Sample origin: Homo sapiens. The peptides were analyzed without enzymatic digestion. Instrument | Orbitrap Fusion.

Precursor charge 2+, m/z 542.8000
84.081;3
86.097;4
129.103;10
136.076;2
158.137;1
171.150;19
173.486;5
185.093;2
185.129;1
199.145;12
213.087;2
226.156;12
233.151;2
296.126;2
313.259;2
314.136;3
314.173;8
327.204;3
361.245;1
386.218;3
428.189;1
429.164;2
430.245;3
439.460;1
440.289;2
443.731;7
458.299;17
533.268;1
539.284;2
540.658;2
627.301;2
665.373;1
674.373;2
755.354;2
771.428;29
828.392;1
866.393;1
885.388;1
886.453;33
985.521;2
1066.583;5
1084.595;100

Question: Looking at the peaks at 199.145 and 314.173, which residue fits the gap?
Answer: A gap of 115.028 fits aspartate (D), residue mass 115.027.

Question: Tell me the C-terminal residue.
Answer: L/I, leucine or isoleucine.

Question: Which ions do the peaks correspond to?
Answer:
84.08 imm K-NH3
86.10 imm L/I
171.15 a2
185.09 int. DP-CO
199.15 b2
213.09 int. DP
226.16 int. PK
233.15 y2
296.13 int. DPT-H2O
314.14 int. DPT
314.17 b3
327.20 int. PKT
361.25 y3
386.22 y7++
429.16 int. DPTD
440.29 y4-H2O
443.73 y8++
458.30 y4
539.28 int. PTDPK
627.30 b6
674.37 y6
771.43 y7
886.45 y8
985.52 y9
1084.60 precursor

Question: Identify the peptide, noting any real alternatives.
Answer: VVDPTDPKTL
How sure: near certain, 99%
Could also be: none

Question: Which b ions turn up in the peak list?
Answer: b2, b3 and b6.